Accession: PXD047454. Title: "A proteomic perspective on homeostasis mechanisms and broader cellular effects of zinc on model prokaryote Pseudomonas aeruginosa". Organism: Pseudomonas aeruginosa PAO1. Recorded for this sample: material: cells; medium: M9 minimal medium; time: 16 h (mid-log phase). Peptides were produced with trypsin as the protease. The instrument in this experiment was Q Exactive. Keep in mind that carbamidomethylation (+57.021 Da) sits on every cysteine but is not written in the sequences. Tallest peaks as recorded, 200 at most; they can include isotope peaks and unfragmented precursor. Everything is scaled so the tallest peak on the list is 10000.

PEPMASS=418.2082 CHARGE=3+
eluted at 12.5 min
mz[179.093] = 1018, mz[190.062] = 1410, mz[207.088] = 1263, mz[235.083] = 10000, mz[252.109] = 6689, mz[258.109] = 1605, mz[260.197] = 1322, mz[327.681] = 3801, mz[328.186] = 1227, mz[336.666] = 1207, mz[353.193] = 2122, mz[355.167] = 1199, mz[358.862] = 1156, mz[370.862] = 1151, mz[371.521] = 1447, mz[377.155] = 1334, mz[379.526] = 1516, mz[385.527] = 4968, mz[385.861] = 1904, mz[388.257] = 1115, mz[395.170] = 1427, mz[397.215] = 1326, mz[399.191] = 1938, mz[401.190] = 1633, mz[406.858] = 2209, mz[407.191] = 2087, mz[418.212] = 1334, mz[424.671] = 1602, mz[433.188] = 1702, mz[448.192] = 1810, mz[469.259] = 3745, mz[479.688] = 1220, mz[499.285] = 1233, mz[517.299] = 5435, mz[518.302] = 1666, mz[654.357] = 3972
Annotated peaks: 235.083 [b2-NH3], 252.109 [b2], 517.299 [y4], 654.357 [y5], 327.681 [y5 2+], 433.188 [b7 2+], 518.302 [y4 13C], 258.109 [int EQ], 424.671 [b7-NH3 2+], 395.170 [int HEQ], 377.155 [int HEQ-H2O], 260.197 [y2], 499.285 [y4-H2O], 328.186 [y5 2+ 13C], 388.257 [y3]
Leading candidate: NHTM[+15.9949]VHEQLK
Est. probability: 99%
Mods: oxidation on M4
Chemical formula: C52H85N17O17S
Monoisotopic mass: 1251.6030 Da
Error: -0.2 ppm
Bonds covered: 5 of 9
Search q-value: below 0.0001
From protein: Citrate synthase (gltA, P14165)
Protein's organism: Pseudomonas aeruginosa